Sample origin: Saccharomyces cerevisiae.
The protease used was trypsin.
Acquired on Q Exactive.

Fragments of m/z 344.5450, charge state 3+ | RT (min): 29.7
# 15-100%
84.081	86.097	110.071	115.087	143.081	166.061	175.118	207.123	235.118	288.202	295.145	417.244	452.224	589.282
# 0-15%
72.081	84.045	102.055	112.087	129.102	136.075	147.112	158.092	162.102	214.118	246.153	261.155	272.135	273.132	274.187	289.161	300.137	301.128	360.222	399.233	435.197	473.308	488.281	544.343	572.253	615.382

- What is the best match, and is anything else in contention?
  KKLSSAELR
Confidence: 99%

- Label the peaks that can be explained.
  * 84.045 = imm(E-H2O)
* 84.081 = imm(K-NH3)
* 86.097 = imm(L/I)
* 102.055 = imm(E)
* 112.087 = imm(R-NH3)
* 129.102 = b2++
* 158.092 = y1-NH3
* 175.118 = y1
* 288.202 = y2
* 399.233 = y3-H2O
* 417.244 = y3
* 488.281 = y4
* 544.343 = b5
* 615.382 = b6

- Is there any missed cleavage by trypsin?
  Yes, 2; the enzyme did not cut after K1 and K2.